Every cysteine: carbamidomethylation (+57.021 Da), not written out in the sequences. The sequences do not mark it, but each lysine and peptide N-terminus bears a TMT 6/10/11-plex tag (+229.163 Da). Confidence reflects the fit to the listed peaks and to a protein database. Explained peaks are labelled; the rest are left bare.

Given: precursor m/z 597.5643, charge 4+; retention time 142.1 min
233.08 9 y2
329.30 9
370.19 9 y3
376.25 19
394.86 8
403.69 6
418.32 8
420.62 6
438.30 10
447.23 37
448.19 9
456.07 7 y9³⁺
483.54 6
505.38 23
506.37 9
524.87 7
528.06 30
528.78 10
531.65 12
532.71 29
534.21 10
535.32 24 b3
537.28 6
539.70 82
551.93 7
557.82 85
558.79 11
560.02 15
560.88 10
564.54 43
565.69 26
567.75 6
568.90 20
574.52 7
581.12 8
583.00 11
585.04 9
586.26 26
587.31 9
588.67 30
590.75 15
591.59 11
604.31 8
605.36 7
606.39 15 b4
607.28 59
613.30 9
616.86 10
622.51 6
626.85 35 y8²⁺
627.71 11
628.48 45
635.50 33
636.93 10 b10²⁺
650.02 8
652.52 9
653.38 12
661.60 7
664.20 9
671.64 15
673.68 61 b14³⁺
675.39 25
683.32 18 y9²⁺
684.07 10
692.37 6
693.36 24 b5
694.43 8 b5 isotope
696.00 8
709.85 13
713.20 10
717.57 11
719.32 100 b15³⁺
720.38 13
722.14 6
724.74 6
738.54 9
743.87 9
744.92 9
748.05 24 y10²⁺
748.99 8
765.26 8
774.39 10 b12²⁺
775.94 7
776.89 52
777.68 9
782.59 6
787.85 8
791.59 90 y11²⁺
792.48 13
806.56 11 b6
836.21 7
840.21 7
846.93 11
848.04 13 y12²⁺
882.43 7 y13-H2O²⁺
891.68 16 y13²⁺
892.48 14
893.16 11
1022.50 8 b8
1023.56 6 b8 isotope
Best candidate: GTFASLSELHCDKLHVD [0.99]
Modified residues: only the fixed ones | Calculated monoisotopic mass: 2386.2357 Da | Error: -3.2 ppm | Share of listed intensity explained: 29% | Backbone bonds with an ion: 11 of 16 | Termini: one end was not made by the enzyme | Residues whose order the peaks leave open: G1-F3, C11-D12, K13-L14, V16-D17

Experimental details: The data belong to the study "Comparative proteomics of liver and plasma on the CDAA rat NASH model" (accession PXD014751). The sample was obtained from Rattus norvegicus. The sample: strain: Han Wistar (RjHan:WI); time: 12 weeks on diet; diet: CDAA and CSAA animals mixed in one TMT plex. Digestion of the proteins employed trypsin. Fragmentation was carried out by CID, with Orbitrap Fusion Lumos as the instrument. Fragment tolerance: 0.5 m/z.